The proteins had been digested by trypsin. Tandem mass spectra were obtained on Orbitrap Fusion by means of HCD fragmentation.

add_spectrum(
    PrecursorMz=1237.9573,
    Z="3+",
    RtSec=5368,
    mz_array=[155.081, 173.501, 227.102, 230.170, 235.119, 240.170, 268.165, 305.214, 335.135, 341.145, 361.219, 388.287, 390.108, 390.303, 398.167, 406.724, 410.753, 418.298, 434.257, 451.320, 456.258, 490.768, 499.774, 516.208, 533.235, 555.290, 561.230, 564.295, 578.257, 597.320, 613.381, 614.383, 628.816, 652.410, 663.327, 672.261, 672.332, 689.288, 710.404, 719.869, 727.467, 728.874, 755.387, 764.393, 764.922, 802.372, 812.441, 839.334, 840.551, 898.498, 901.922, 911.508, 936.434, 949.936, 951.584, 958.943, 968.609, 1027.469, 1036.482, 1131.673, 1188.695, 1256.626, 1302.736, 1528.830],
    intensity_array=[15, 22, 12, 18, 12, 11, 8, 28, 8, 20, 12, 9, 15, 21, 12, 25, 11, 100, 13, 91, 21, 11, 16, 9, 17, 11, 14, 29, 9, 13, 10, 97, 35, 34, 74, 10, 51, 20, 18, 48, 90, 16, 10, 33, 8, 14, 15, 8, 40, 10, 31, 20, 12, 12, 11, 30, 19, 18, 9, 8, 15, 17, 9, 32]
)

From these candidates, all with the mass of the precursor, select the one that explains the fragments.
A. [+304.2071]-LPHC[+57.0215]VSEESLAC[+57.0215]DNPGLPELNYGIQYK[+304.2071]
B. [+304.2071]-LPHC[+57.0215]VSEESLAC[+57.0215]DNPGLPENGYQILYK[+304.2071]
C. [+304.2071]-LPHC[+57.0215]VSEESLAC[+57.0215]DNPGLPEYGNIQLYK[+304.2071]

[+304.2071]-LPHC[+57.0215]VSEESLAC[+57.0215]DNPGLPENGYQILYK[+304.2071], listed as B. Matching the b and y ions to the spectrum gives 21 for A, 26 for B and 23 for C.

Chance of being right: 99%
Interpreted peaks:
m/z 418.298: b1
m/z 614.383: y2
m/z 451.320: y1
m/z 727.467: y3
m/z 663.327: b9-18^2
m/z 672.332: b9^2
m/z 719.869: b10-18^2
m/z 840.551: y4
m/z 628.816: b8^2
m/z 652.410: b3
m/z 764.393: b11^2
m/z 1528.830: y10
m/z 901.922: b13^2
m/z 958.943: b14^2
m/z 564.295: b7^2
m/z 305.214: whole tag
m/z 406.724: b4^2
m/z 456.258: b5^2
m/z 390.303: a1
m/z 341.145: internal PEN
m/z 911.508: b5
m/z 689.288: internal PENGYQ
m/z 968.609: y5
m/z 1027.469: b16-17^2
m/z 1256.626: b8
m/z 728.874: b10^2
m/z 499.774: b6^2
m/z 1188.695: y7
m/z 390.108: internal C[+57.0215]DN
m/z 155.081: internal PG
m/z 812.441: b4
m/z 561.230: internal PENGY
m/z 235.119: internal PH
m/z 398.167: internal PENG
m/z 949.936: b14-18^2
m/z 227.102: internal PE
m/z 555.290: b7-18^2
m/z 490.768: b6-18^2
m/z 951.584: y5-17
m/z 898.498: y13^2
m/z 755.387: b11-18^2
m/z 1302.736: y8
m/z 335.135: internal NGY
m/z 1131.673: y6
m/z 764.922: y10^2
m/z 268.165: internal PGL